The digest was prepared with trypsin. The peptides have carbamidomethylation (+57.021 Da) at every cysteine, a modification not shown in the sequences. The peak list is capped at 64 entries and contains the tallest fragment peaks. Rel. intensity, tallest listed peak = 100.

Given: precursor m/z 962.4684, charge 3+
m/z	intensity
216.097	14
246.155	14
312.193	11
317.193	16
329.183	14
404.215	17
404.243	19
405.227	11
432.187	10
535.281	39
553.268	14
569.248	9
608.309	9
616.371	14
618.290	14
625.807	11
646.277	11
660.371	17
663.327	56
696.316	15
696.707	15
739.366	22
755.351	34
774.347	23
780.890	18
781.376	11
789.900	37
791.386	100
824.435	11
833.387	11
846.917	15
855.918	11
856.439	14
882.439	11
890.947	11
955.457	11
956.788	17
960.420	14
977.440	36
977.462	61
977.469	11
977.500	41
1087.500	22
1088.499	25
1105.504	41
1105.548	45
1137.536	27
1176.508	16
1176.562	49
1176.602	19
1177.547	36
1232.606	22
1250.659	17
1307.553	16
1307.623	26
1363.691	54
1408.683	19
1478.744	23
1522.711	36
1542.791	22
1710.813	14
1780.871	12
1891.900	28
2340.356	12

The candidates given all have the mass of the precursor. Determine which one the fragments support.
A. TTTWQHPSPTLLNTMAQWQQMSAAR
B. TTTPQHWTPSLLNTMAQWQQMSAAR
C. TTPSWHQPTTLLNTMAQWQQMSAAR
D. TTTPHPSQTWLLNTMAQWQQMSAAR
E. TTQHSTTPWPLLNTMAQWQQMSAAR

Pick A, TTTWQHPSPTLLNTMAQWQQMSAAR. Matched b and y ions per candidate: 19 for A, 17 for B, 17 for C, 17 for D and 17 for E.

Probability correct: 0.99
What each peak is: {"216.097": "internal NT", "246.155": "y2", "312.193": "internal PTL", "317.193": "y3", "329.183": "internal LNT", "553.268": "y9²⁺", "618.290": "b5", "625.807": "b11²⁺", "663.327": "y6", "696.316": "y12-NH3²⁺", "739.366": "b13²⁺", "755.351": "b6", "774.347": "y7-NH3", "780.890": "b14-H2O²⁺", "781.376": "b14-NH3²⁺", "789.900": "b14²⁺", "791.386": "y7", "846.917": "b15-NH3²⁺", "882.439": "b16-NH3²⁺", "890.947": "b16²⁺", "956.788": "p-NH3³⁺", "960.420": "y8-NH3", "977.462": "y8", "1087.500": "y9-H2O", "1088.499": "y9-NH3", "1105.504": "y9", "1137.536": "b10", "1176.562": "y10", "1232.606": "b11-H2O", "1307.623": "y11", "1363.691": "b12", "1522.711": "y13", "1780.871": "b16", "1891.900": "b17-NH3"}